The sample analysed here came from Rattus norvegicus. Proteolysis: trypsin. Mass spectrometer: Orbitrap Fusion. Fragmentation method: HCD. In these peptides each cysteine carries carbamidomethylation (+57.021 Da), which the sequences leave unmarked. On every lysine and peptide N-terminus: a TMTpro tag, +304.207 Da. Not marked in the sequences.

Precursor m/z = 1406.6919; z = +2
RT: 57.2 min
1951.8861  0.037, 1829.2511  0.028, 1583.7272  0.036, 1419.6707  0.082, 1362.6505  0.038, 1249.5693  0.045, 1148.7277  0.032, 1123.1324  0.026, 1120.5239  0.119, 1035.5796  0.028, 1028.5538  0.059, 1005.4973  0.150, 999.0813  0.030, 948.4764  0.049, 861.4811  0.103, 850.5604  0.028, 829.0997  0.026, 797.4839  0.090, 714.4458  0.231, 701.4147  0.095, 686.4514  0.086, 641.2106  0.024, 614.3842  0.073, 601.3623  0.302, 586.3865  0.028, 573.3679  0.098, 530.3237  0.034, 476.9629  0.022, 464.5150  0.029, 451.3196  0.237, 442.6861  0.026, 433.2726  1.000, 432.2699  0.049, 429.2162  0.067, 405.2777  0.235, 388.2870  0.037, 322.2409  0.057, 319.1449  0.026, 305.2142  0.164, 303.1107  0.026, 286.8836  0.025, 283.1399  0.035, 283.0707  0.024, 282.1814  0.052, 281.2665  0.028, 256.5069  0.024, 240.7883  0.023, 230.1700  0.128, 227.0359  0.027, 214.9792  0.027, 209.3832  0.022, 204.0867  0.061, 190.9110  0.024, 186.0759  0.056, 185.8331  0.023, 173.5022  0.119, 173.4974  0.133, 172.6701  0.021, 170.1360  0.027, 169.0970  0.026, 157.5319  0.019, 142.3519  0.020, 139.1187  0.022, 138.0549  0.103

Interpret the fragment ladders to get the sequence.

Neutral precursor mass: 2811.369 Da, from m/z 1406.6919 at charge 2+.

Here is the y series, read from the C-terminus and starting from water plus a proton (19.018):
y1 451.3196: +432.3018 = K(+304.21)
y2 614.3842: +163.0646 = Y
y3 701.4147: +87.0305 = S
y5 948.4764: +247.0617 = possibly C(+57.02) + S (order not shown)
y6 1005.4973: +57.0209 = G
y7 1120.5239: +115.0266 = D
y8 1249.5693: +129.0454 = E
y9 1362.6505: +113.0812 = L/I
y10 1419.6707: +57.0202 = G
y? 1951.8861: +532.2154 = a stretch that the mass alone does not identify
Beyond the last y ion, up to the whole peptide (MH+): 860.49 = a stretch that the mass alone does not identify

The b ladder begins at 1.007 (a proton) and is read from the N-terminus:
b1 433.2726: +432.2653 = Q with the terminal +304.21
b2 530.3237: +97.0511 = P
b3 601.3623: +71.0386 = A
b4 714.4458: +113.0835 = L/I
b5 861.4811: +147.0353 = M(+15.99)

These steps get as far as QPALM[Oxidation][532.2154]GLEDG[247.0617]SYK, leaving the gaps open. L stands for leucine or isoleucine, which have the same mass.

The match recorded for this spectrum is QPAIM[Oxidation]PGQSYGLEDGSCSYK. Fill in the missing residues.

532.2154: PGQSY, 532.228 by calculation
247.0617: SC[Carbamidomethyl], 247.063 by calculation
The peptide's calculated mass is 2811.370 Da.

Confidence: confident, 99%
Identified fragments: [(433.27, "b1"), (601.36, "b3"), (451.32, "y1"), (405.28, "a1"), (714.45, "b4"), (305.21, "intact tag"), (1005.50, "y6"), (1120.52, "y7"), (861.48, "b5"), (573.37, "a3"), (701.41, "y3"), (797.48, "b5-CH4SO"), (686.45, "a4"), (1419.67, "y10"), (614.38, "y2"), (429.22, "internal PAIM[Oxidation]"), (282.18, "internal PAI"), (948.48, "y5"), (1249.57, "y8"), (1362.65, "y9"), (1951.89, "y15"), (283.14, "internal PGQ"), (530.32, "b2"), (169.10, "internal PA")]